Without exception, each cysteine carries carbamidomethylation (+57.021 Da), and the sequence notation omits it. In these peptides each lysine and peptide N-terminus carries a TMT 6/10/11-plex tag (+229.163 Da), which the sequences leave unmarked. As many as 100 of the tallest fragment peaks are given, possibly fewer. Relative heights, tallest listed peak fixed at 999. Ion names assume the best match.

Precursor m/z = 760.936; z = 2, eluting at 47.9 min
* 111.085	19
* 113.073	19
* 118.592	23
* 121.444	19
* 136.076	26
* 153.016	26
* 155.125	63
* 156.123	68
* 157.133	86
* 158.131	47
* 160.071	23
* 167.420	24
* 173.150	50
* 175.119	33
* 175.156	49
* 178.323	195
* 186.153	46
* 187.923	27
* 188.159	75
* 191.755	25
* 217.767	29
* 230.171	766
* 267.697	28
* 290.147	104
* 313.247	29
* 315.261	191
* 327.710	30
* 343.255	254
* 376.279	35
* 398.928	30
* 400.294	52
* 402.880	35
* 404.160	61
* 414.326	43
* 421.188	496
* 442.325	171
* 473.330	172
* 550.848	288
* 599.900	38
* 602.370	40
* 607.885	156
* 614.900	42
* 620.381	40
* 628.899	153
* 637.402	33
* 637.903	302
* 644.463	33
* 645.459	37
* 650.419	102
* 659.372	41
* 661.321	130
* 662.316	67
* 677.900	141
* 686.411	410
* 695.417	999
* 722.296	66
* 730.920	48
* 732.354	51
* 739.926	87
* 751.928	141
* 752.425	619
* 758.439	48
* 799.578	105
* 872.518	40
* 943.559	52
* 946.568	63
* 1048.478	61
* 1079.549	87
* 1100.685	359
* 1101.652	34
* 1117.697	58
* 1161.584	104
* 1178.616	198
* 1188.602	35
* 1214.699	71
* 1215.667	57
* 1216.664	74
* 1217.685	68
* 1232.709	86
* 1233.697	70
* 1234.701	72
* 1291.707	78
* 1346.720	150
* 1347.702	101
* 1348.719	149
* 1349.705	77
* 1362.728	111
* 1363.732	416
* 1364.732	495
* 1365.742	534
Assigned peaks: {"421.188": "y(3) +RDM", "722.296": "y(5) +WD", "1079.549": "y(6) +K", "1178.616": "y(7) +V", "343.255": "b(1) +I", "442.325": "b(2) +V", "799.578": "b(3) +K", "1100.685": "b(5) +WD", "550.848": "b(5)^2", "628.899": "b(6)^2 +R", "686.411": "b(7)^2 +D", "404.160": "y(3)-NH3", "1161.584": "y(7)-NH3", "620.381": "b(6)-NH3^2", "677.900": "b(7)-NH3^2", "315.261": "a(1)", "414.326": "a(2)", "751.928": "p-H2O^2", "752.425": "p-NH3^2", "659.372": "int KWD", "758.439": "int VKWD", "230.171": "whole tag"}
Peptide candidates:
- IVKWDRDM (confidence 98%)
Mods: only the fixed ones
Bond coverage: 6 of 7
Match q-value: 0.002
Protein: Beta-2-microglobulin (B2M, P61769)
Organism: Homo sapiens
Precursor neutral mass: 1519.857 Da
Residues whose order the peaks leave open: W4-D5

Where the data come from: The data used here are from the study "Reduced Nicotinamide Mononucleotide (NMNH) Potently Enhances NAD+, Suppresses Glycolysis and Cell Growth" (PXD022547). Species sampled: Homo sapiens. Sample conditions: material: cultured cells. The proteins underwent trypsin digestion. MS/MS on Orbitrap Fusion Lumos, fragmentation by HCD.